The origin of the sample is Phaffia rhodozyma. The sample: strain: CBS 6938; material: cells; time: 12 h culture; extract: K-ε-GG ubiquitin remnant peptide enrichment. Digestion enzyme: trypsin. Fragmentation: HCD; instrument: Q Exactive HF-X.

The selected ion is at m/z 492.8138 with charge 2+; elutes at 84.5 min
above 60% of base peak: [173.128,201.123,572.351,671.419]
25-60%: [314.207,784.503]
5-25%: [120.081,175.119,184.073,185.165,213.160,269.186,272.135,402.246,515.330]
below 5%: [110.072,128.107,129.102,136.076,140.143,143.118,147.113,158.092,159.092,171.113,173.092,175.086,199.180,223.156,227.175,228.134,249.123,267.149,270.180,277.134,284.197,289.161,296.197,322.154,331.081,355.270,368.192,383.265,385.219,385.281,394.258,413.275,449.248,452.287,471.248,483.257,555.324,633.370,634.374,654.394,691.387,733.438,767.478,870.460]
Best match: SLLVGLLNR 99%
Modifications: none | Formula: C44H81N13O12 | Theoretical neutral mass: 983.6128 Da | Mass error: +0.3 ppm | Cleavages seen: 7 of 8 | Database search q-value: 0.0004 | Protein: non-specific serine/threonine protein kinase (A0A0F7SPJ3) | Position in protein: 467-475 | Observed mass: 983.613 Da | Order not shown by the fragments: S1-L2
Interpreted peaks: 143.118 (int GL-CO), 158.092 (y1-NH3), 171.113 (int GL), 173.128 (a2), 175.119 (y1), 185.165 (int LV-CO), 199.180 (int LL-CO), 201.123 (b2), 213.160 (int LV), 227.175 (int LL), 228.134 (int LN), 270.180 (int LVG), 272.135 (y2-NH3), 284.197 (int GLL), 289.161 (y2), 296.197 (b3-H2O), 314.207 (b3), 383.265 (int LLVG), 385.219 (y3-NH3), 385.281 (a4), 402.246 (y3), 413.275 (b4), 452.287 (b5-H2O), 515.330 (y4), 555.324 (y5-NH3), 572.351 (y5), 654.394 (y6-NH3), 671.419 (y6), 767.478 (y7-NH3), 784.503 (y7)